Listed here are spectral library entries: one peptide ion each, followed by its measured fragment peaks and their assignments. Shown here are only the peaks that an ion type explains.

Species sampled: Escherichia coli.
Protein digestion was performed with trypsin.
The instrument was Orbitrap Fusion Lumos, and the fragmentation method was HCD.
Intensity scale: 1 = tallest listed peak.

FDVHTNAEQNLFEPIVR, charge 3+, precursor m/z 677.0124
175.119 ... 0.06 [y1]
200.140 ... 0.03 [int(NL-CO)]
228.135 ... 0.02 [int(NL)]
233.165 ... 0.02 [int(LF-CO)]
242.666 ... 0.07 [y4 2+]
243.109 ... 0.04 [int(QN)]
249.124 ... 0.01 [int(FE-CO)]
257.161 ... 0.01 [y2-NH3]
261.160 ... 0.02 [int(LF)]
263.103 ... 0.03 [b2]
274.188 ... 0.02 [y2]
277.119 ... 0.03 [int(FE)]
356.194 ... 0.01 [int(QNL)]
380.722 ... 0.02 [y6 2+]
387.273 ... 0.01 [y3]
437.265 ... 0.02 [y7 2+]
449.192 ... 0.01 [b8-NH3 2+]
457.706 ... 0.04 [b8 2+]
467.299 ... 0.03 [y4-NH3]
484.326 ... 0.50 [y4]
499.231 ... 0.03 [b4]
504.250 ... 0.02 [int(NLFE)]
512.730 ... 0.02 [b9-H2O 2+]
513.221 ... 0.02 [b9-NH3 2+]
521.735 ... 0.10 [b9 2+]
549.310 ... 0.03 [y9-H2O 2+]
558.316 ... 0.02 [y9 2+]
569.751 ... 0.03 [b10-H2O 2+]
570.243 ... 0.07 [b10-NH3 2+]
578.756 ... 0.28 [b10 2+]
595.358 ... 0.03 [y5-H2O]
600.279 ... 0.02 [b5]
613.369 ... 0.37 [y5]
626.293 ... 0.02 [b11-H2O 2+]
626.788 ... 0.06 [b11-NH3 2+]
635.298 ... 0.26 [b11 2+]
671.007 ... 0.01 [p-H2O 3+]
671.337 ... 0.08 [p-NH3 3+]
696.313 ... 0.01 [b6-H2O]
700.320 ... 0.04 [b12-NH3 2+]
708.833 ... 0.04 [b12 2+]
714.323 ... 0.04 [b6]
742.428 ... 0.01 [y6-H2O]
760.438 ... 1.00 [y6]
764.842 ... 0.03 [b13-NH3 2+]
767.342 ... 0.02 [b7-H2O]
768.336 ... 0.01 [b7-NH3]
773.355 ... 0.03 [b13 2+]
785.360 ... 0.10 [b7]
873.522 ... 0.14 [y7]
886.408 ... 0.02 [a8]
896.393 ... 0.02 [b8-H2O]
914.403 ... 0.17 [b8]
970.537 ... 0.02 [y8-NH3]
987.565 ... 0.15 [y8]
1042.462 ... 0.12 [b9]
1098.597 ... 0.02 [y9-NH3]
1115.623 ... 0.02 [y9]
1138.493 ... 0.01 [b10-H2O]
1139.480 ... 0.03 [b10-NH3]
1156.505 ... 0.20 [b10]
1252.564 ... 0.02 [b11-NH3]
1269.589 ... 0.06 [b11]
1399.633 ... 0.01 [b12-NH3]
1416.659 ... 0.01 [b12]
1528.675 ... 0.01 [b13-NH3]
1545.700 ... 0.01 [b13]
Est. probability: 0.99